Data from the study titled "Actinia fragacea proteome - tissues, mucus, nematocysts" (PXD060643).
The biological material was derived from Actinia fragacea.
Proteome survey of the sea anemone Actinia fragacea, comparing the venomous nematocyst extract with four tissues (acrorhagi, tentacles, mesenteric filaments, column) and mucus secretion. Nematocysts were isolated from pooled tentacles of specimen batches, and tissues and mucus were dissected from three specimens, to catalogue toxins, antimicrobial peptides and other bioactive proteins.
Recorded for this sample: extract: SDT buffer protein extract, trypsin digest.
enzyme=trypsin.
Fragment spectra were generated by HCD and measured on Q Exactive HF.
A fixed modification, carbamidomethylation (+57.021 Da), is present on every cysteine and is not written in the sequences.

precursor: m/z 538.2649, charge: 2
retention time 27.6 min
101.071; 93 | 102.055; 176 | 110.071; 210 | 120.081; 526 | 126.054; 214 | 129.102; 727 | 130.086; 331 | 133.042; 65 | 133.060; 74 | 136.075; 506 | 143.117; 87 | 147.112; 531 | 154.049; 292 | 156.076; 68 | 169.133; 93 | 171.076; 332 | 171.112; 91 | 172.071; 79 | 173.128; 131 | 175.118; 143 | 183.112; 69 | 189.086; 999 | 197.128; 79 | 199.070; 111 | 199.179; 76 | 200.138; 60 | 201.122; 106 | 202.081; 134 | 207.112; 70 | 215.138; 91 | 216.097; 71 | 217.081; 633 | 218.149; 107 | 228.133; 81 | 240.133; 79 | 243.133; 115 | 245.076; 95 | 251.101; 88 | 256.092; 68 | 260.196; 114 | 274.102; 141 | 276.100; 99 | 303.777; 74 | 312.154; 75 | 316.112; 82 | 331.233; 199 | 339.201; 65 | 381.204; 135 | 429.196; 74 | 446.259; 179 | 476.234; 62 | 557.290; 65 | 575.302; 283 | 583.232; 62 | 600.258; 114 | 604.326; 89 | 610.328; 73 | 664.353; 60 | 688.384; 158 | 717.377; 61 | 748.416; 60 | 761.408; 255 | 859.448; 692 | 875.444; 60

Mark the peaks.
y1: 147.112
y2: 260.196
y3: 331.233
y4: 446.259
y5: 575.302
y6: 688.384
y8: 859.448
b2: 217.081
b3: 274.102
y1-18: 129.102
y1-17: 130.086
y5-18: 557.290
b2-18: 199.070
b3-18: 256.092
a2: 189.086
internal GN: 172.071
internal NL-28: 200.138
internal LE-28: 215.138
internal NL: 228.133
internal LE: 243.133
internal ED: 245.076
internal EDA: 316.112
internal LEDA: 429.196
imm. E: 102.055

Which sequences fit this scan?
SEGNLEDAIK
Confidence: 0.99

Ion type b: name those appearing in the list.
b2 and b3.

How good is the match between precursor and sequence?
Theoretical m/z = 538.2669, thus error = -3.8 ppm.

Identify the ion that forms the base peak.
mz=189.086; ion=a2; description=the first 2 residues (SE), charge 1+, minus CO

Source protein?
Hsc70-interacting protein-like isoform X1 (LOC116288312, A0A6P8H644, Actinia tenebrosa), residues 136 to 145.